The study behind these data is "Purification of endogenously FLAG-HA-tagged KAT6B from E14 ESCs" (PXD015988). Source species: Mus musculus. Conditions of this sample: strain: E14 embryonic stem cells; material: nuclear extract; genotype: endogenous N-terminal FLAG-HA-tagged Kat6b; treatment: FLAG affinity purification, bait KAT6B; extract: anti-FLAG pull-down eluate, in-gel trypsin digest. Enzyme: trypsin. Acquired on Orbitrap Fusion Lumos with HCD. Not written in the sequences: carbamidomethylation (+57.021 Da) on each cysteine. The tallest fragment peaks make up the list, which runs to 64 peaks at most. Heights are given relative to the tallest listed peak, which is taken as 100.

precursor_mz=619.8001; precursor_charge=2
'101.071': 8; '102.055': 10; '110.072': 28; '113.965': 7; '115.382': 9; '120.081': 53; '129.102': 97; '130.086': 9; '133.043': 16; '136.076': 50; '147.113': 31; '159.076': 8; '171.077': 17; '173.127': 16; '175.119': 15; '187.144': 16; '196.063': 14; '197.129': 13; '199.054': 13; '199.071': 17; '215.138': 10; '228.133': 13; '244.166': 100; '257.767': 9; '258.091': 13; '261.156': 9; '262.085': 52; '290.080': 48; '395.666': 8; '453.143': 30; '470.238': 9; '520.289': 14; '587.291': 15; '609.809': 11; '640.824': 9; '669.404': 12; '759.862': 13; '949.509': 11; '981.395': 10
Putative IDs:
- CEYMLNAIPK [90%]
From protein: Steroid hormone receptor ERR2 (Esrrb, Q61539) | Position in protein: 91-100 | Observed mass: 1237.586 Da | Residues whose order the peaks leave open: C1-E2, M4-I8
Ion assignments:
'101.071': 8 <none>; '102.055': 10 <immonium E>; '110.072': 28 <none>; '113.965': 7 <none>; '115.382': 9 <none>; '120.081': 53 <none>; '129.102': 97 <y1-H2O>; '130.086': 9 <y1-NH3>; '133.043': 16 <a1>; '136.076': 50 <immonium Y>; '147.113': 31 <y1>; '159.076': 8 <none>; '171.077': 17 <none>; '173.127': 16 <none>; '175.119': 15 <none>; '187.144': 16 <none>; '196.063': 14 <none>; '197.129': 13 <none>; '199.054': 13 <none>; '199.071': 17 <none>; '215.138': 10 <none>; '228.133': 13 <int(LN)>; '244.166': 100 <y2>; '257.767': 9 <none>; '258.091': 13 <none>; '261.156': 9 <none>; '262.085': 52 <a2>; '290.080': 48 <b2>; '395.666': 8 <none>; '453.143': 30 <b3>; '470.238': 9 <none>; '520.289': 14 <none>; '587.291': 15 <none>; '609.809': 11 <none>; '640.824': 9 <none>; '669.404': 12 <none>; '759.862': 13 <none>; '949.509': 11 <y8>; '981.395': 10 <none>